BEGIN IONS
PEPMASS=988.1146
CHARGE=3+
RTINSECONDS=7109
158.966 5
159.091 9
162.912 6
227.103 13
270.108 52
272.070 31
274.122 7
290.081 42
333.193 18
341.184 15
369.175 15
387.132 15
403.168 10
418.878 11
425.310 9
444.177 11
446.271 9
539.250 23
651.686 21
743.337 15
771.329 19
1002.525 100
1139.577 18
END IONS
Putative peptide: EC[Carbamidomethyl]LPGDVPEC[Carbamidomethyl]SLSC[Carbamidomethyl]VGEAPSEGSVIWK (60%)
Peaks accounted for:
  159.091 immonium W
  227.103 internal PE
  270.108 internal PGD
  272.070 b2-H2O
  274.122 internal C[Carbamidomethyl]L
  290.081 b2
  333.193 y2
  369.175 internal PGDV
  387.132 internal PEC[Carbamidomethyl]
  403.168 b3
  446.271 y3
  743.337 a7
  771.329 b7
  1002.525 y9

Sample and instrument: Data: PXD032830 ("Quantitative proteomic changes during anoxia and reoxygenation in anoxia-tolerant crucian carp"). For digestion, trypsin was used. Instrument of acquisition: Q Exactive.